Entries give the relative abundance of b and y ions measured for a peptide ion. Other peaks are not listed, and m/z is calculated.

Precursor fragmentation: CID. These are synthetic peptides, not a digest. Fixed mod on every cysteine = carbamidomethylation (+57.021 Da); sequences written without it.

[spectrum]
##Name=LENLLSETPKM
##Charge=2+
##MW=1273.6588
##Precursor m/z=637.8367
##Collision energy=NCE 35
MZ         Rel. Int.  Ion
================================
243.134    1514       b2
278.153    640        y2
303.152    196        y5++
346.668    22         y6++
357.177    2059       b3
375.206    4739       y3
403.210    121        y7++
470.261    2394       b4
476.254    3831       y4
516.773    380        y9++
563.311    958        b10++
581.295    1320       y10++
583.345    4131       b5
605.296    10000      y5
670.377    671        b6
692.328    8042       y6
799.420    945        b7
805.412    4878       y7
900.467    2017       b8
918.496    1159       y8
997.520    328        b9
1032.539   4014       y9
1125.615   399        b10
1161.582   148        y10

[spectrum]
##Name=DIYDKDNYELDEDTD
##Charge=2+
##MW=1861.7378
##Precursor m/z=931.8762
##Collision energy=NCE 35
MZ         Rel. Int.  Ion
================================
350.119    416        y3
392.182    178        b3
432.690    8          b7++
479.162    630        y4
507.209    355        b4
514.222    49         b8++
578.743    99         b9++
594.189    2251       y5
635.285    444        b10++
635.304    444        b5
692.799    121        b11++
707.273    3159       y6
736.289    250        y12++
750.330    686        b6
757.320    558        b12++
814.834    557        b13++
817.821    5347       y13++
836.316    5142       y7
864.373    1857       b7
865.357    10000      b14++
874.363    124        y14++
999.379    1614       y8
1027.437   5806       b8
1113.422   450        y9
1156.479   4551       b9
1228.449   495        y10
1269.563   6831       b10
1356.544   406        y11
1384.590   2296       b11
1471.571   818        y12
1513.633   2133       b12
1628.660   1094       b13
1634.634   261        y13

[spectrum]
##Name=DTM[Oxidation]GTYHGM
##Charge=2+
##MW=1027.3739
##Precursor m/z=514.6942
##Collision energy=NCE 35
MZ         Rel. Int.  Ion
================================
150.058    354        y1
207.080    526        y2
217.082    942        b2
254.105    300        y4++
333.139    38         y6++
344.139    895        y3
364.117    1721       b3
406.657    6504       y7++
411.658    66         b7++
421.139    1600       b4
457.181    4260       y8++
507.202    3354       y4
522.186    387        b5
608.250    1611       y5
665.271    10000      y6
685.250    217        b6
812.307    3740       y7
822.309    684        b7
879.330    414        b8
913.354    61         y8

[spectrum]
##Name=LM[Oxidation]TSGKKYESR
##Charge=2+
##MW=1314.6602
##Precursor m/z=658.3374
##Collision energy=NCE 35
MZ         Rel. Int.  Ion
================================
262.151    8477       y2
391.194    245        y3
477.754    1210       y8++
506.228    790        b5
528.278    5806       y9++
554.257    2295       y4
601.795    3120       y10++
634.323    1348       b6
682.352    5474       y5
762.418    1089       b7
810.447    842        y6
867.468    2303       y7
925.481    154        b8
954.500    2961       y8
1054.524   9033       b9
1055.548   10000      y9
1141.556   594        b10

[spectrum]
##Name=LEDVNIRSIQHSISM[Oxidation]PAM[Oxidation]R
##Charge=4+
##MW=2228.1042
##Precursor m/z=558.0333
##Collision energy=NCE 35
MZ         Rel. Int.  Ion
================================
175.119    60         y1
197.099    161        y3++
243.134    2585       b2
245.626    224        y4++
319.143    84         y5++
322.154    102        y2
354.500    32         y9+++
358.161    472        b3
362.659    259        y6++
393.191    78         y3
419.202    74         y7++
420.732    89         b7++
434.881    170        y11+++
435.902    394        b11+++
457.229    98         b4
462.717    208        y8++
463.892    37         y12+++
464.248    37         b8++
464.913    733        b12+++
490.244    1627       y4
502.607    584        b13+++
515.926    265        y13+++
520.790    153        b9++
531.247    88         y9++
531.618    832        b14+++
553.620    4          y14+++
595.276    116        y10++
612.981    54         b16+++
624.657    2080       y16+++
637.280    269        y5
651.818    62         y11++
653.349    340        b11++
685.671    360        b18+++
695.334    219        y12++
696.865    210        b12++
706.014    10000      y18+++
724.312    1148       y6
753.407    270        b13++
773.385    143        y13++
796.923    124        b14++
829.927    20         y14++
837.396    309        y7
840.457    14         b7
870.441    343        b15++
918.967    13         b16++
924.428    191        y8
927.489    135        b8
954.486    5          b17++
1040.573   16         b9
1061.487   33         y9
1168.632   23         b10

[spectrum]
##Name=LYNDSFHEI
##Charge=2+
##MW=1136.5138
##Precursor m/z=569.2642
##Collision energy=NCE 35
MZ         Rel. Int.  Ion
================================
261.145    734        y2
273.140    9          y4++
277.155    2412       b2
374.169    38         y6++
391.198    644        b3
398.203    753        y3
431.190    256        y7++
439.196    118        b7++
503.717    2394       b8++
506.225    1124       b4
512.722    1370       y8++
545.272    1004       y4
593.257    303        b5
632.304    1661       y5
740.325    187        b6
747.331    1844       y6
861.374    10000      y7
877.384    336        b7
1006.427   436        b8
1024.437   754        y8